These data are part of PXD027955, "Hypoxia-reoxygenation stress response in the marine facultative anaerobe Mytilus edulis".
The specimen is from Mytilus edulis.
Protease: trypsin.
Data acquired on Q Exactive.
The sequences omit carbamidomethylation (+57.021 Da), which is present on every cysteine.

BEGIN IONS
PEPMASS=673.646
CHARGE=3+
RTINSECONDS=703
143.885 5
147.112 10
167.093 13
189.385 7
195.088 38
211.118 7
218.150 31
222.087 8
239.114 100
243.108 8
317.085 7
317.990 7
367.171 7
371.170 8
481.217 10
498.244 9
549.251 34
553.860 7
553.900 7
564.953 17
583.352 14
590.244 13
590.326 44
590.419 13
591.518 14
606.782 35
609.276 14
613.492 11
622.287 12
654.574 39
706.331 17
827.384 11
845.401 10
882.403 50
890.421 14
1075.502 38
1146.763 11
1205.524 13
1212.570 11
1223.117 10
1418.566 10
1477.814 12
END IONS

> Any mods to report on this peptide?
None to report.

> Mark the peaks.
b2 at 239.114; y16-NH3^2 at 882.403; internal-HG at 195.088; y10 at 1075.502; y11^2 at 606.782; y5 at 549.251; y2 at 218.150; b6 at 706.331; y8 at 890.421; b5 at 609.276; internal-HG-CO at 167.093; b11^2 at 622.287; y11 at 1212.570; b4 at 481.217; y1 at 147.112; internal-QN at 243.108; internal-QNQ at 371.170; b3 at 367.171; a2 at 211.118

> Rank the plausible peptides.
THQNQPTHGQNQVSDEAK
Conf.: near certain

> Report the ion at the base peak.
m/z 239.114 is identified as b2, representing the first 2 residues (TH), charge 1+.

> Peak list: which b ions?
b2, b3, b4, b5, b6 and b11.